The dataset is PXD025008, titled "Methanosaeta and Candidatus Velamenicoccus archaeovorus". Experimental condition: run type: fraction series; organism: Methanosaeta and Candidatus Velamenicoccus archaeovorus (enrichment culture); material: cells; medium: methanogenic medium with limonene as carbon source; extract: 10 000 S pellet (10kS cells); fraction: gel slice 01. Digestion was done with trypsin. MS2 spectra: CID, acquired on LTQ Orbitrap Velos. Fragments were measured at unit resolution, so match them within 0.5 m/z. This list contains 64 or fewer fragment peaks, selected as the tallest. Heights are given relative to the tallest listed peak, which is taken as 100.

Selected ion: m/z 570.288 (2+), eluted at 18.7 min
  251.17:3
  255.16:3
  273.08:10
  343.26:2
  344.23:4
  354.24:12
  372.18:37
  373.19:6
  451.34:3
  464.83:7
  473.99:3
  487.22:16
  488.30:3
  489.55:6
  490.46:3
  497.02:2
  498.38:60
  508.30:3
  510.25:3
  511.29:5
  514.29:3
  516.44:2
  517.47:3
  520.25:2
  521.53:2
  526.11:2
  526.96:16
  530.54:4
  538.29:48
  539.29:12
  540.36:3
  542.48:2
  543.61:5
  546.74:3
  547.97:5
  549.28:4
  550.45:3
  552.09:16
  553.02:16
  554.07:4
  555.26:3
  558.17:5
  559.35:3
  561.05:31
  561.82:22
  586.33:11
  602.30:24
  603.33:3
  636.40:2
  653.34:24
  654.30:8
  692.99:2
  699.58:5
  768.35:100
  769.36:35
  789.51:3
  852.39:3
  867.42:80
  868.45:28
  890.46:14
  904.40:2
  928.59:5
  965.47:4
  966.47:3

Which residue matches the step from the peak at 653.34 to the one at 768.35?
Difference 115.01, in line with aspartate (D) (residue mass 115.03).

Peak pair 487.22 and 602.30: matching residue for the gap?
The gap equals 115.08 and corresponds to aspartate (D), which has a residue mass of 115.03.

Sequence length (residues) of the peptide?
Residue count: 10.

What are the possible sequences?
SGKVDDSYIR
Match probability: 99%

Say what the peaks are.
mz,ion
255.16,b3-18
273.08,b3
344.23,a4
354.24,b4-18
372.18,b4
373.19,b4 13C
451.34,y3
487.22,b5
488.30,b5 13C
498.38,y8^2
520.25,y4-18
526.96,y9^2
538.29,y4
539.29,y4 13C
561.05,prec-18^2
602.30,b6
603.33,b6 13C
653.34,y5
654.30,y5 13C
768.35,y6
769.36,y6 13C
852.39,b8
867.42,y7
868.45,y7 13C
965.47,b9
966.47,b9 13C